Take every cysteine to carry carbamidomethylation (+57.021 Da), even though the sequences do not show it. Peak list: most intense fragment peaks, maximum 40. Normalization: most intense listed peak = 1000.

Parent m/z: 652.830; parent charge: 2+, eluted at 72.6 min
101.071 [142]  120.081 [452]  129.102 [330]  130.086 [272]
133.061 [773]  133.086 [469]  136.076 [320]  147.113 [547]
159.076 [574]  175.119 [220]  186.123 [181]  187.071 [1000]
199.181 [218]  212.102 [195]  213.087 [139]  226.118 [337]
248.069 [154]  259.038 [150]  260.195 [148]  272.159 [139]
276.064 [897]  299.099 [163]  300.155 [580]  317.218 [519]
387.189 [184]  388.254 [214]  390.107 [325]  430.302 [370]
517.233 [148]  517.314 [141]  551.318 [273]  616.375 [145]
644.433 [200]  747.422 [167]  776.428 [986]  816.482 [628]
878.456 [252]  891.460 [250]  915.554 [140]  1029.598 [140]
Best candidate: DCNVGDTIIGIK, 0.99
Formula: C54H93N15O20S
Theoretical neutral mass: 1303.6442 Da
Explained intensity: 36%
Bond coverage: 8 of 11
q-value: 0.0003
Precursor neutral mass: 1303.645 Da
Identified fragments: 147.113: y1, 260.195: y2, 317.218: y3, 430.302: y4, 644.433: y6, 816.482: y8, 915.554: y9, 1029.598: y10, 276.064: b2, 390.107: b3, 129.102: y1-H2O, 130.086: y1-NH3, 248.069: a2, 387.189: GDTI internal

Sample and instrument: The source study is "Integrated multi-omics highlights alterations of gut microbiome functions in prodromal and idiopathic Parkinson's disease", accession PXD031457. The sample: organism: human gut metagenome; material: feces. The protein sample was treated with trypsin for digestion. The peptides were measured on Q Exactive HF.